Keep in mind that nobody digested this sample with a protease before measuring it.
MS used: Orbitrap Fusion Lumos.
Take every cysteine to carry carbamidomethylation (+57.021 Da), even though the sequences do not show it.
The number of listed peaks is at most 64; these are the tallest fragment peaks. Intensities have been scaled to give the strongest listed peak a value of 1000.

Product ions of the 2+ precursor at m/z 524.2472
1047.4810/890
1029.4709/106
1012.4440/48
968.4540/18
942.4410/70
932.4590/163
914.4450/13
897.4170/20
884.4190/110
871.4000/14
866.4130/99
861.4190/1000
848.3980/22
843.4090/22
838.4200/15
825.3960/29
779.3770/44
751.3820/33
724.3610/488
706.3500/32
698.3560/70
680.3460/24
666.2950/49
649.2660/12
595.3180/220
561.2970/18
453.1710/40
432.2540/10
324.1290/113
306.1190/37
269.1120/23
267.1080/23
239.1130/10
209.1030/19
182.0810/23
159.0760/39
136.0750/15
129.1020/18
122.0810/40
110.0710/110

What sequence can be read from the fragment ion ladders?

The precursor at m/z 524.2472, charge 2+, has a neutral mass of 1046.480 Da.

The y-ion series, read from the C-terminus, with a start of 19.018 (water plus a proton):
y1 182.0810: +163.0632 = Y
y2 269.1120: +87.0310 = S
y? 595.3180: +326.2060 = an open gap
y? 724.3610: +129.0430 = E
y? 861.4190: +137.0580 = H
y? 932.4590: +71.0400 = A
From the end of the y ladder to the whole peptide (MH+): 115.03 = D

Here is the b series, read from the N-terminus and starting from a proton (1.007):
b? 324.1290: +323.1217 = possibly H + W
b? 453.1710: +129.0420 = E
b? 666.2950: +213.1240 = possibly G + R, or N + V
b? 779.3770: +113.0820 = L/I
b? 866.4130: +87.0360 = S
MH+ minus water minus the last b ion: 163.06 = Y

So far the sequence reads DAHE<gap 213.1240>LSY, with masses in place of the unread parts. Any L could be I.

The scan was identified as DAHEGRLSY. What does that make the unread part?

213.1240: GR, 213.123 by calculation
Total: 1046.478 Da calculated, 1046.480 Da from the precursor.

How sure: almost certain, 99%
Identified fragments:
H immonium 110.07
Y immonium 136.08
a2 159.08
y1 182.08
internal AH 209.10
internal HE-CO 239.11
internal HE 267.11
y2 269.11
b3-H2O 306.12
b3 324.13
b4 453.17
y5 595.32
b6-NH3 649.27
b6 666.30
y6-H2O 706.35
y6 724.36
a7 751.38
b7 779.38
a8 838.42
y7-H2O 843.41
b8-H2O 848.40
y7 861.42
b8 866.41
y8-H2O 914.45
y8 932.46
p 1047.48